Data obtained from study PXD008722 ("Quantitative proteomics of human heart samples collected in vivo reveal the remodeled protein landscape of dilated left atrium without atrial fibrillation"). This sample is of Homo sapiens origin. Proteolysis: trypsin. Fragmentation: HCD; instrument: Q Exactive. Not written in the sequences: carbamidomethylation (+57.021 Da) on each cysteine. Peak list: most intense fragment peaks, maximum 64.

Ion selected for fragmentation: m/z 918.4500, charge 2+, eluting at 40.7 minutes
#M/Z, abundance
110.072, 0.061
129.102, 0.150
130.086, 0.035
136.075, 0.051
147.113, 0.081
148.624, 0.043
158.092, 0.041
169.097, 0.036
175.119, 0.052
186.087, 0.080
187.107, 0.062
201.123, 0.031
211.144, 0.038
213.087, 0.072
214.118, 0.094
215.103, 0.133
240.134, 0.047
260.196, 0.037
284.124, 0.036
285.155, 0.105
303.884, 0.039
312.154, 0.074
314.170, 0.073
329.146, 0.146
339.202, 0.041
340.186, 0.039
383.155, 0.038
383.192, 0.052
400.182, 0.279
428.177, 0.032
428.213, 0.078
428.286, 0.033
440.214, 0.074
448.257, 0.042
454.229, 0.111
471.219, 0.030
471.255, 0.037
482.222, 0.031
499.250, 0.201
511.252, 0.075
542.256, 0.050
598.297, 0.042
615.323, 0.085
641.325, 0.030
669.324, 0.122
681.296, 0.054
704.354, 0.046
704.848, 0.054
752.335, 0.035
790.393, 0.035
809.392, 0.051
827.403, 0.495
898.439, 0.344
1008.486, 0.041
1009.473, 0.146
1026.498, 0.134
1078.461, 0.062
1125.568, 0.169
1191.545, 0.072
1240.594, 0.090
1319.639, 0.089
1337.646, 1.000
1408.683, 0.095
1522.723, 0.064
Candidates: {"VDVNAPDVQAPDW[Dioxidation]HLK": "90%"}
Modified residues: dioxidation on W13; Molecular formula: C81H122N22O27; Calculated mass: 1834.8850 Da; Cleavages seen: 12 of 15; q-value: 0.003; Protein: Neuroblast differentiation-associated protein AHNAK (AHNAK, Q09666); Organism: Homo sapiens; Neutral mass: 1834.885 Da; Residues the ladder does not order: V1-D2, P11-D12, W13-H14
Ion assignments: {"Imm-H": 110.072, "y1-H2O": 129.102, "y1-NH3": 130.086, "y1": 147.113, "int NA-CO": 158.092, "int AP": 169.097, "int NA": 186.087, "a2": 187.107, "int PD": 213.087, "int VN": 214.118, "b2": 215.103, "y2": 260.196, "int APD": 284.124, "int VNA": 285.155, "int PDV": 312.154, "b3": 314.170, "int DVN": 329.146, "int APDV": 383.192, "int DVNA": 400.182, "b4": 428.213, "int PDVQ": 440.214, "a5": 471.255, "b5-NH3": 482.222, "b5": 499.250, "int PDVQA": 511.252, "y4-NH3": 598.297, "y4": 615.323, "y11(2+)": 669.324, "int PDW[Dioxidation]HL": 681.296, "y12(2+)": 704.848, "y6-H2O": 809.392, "y6": 827.403, "y7": 898.439, "y8-H2O": 1008.486, "y8-NH3": 1009.473, "y8": 1026.498, "y9": 1125.568, "y10": 1240.594, "y11-H2O": 1319.639, "y11": 1337.646, "y12": 1408.683, "y13": 1522.723}